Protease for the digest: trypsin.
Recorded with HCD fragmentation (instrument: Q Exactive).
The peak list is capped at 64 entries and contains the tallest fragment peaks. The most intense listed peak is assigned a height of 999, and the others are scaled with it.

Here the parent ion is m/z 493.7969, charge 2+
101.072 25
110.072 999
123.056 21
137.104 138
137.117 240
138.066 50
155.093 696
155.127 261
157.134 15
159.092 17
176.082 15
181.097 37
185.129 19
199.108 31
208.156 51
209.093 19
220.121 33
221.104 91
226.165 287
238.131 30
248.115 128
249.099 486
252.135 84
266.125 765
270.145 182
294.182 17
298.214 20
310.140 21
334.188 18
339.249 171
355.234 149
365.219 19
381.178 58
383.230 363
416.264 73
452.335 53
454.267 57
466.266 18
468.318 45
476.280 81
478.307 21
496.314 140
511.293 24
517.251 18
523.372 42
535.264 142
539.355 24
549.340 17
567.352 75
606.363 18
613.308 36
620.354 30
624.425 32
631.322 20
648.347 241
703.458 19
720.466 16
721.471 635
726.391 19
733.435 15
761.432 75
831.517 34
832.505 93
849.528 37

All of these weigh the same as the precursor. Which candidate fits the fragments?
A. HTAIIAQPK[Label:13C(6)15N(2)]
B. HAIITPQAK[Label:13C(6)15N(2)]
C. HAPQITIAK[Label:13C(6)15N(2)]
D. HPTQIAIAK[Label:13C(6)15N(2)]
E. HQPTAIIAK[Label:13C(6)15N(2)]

E, namely HQPTAIIAK[Label:13C(6)15N(2)].

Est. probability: 0.99
Ions assigned: 155.127 = y1, 226.165 = y2, 339.249 = y3, 452.335 = y4, 523.372 = y5, 721.471 = y7, 849.528 = y8, 266.125 = b2, 535.264 = b5, 648.347 = b6, 761.432 = b7, 137.117 = y1-H2O, 208.156 = y2-H2O, 703.458 = y7-H2O, 831.517 = y8-H2O, 832.505 = y8-NH3, 416.264 = y8-H2O^2, 248.115 = b2-H2O, 249.099 = b2-NH3, 517.251 = b5-H2O, 631.322 = b6-NH3, 238.131 = a2, 620.354 = a6, 733.435 = a7, 157.134 = internal AI-CO, 181.097 = internal PT-H2O, 185.129 = internal AI, 199.108 = internal PT, 252.135 = internal PTA-H2O, 270.145 = internal PTA, 298.214 = internal AII, 383.230 = internal PTAI, 496.314 = internal PTAII, 567.352 = internal PTAIIA, 101.072 = immonium Q, 110.072 = immonium H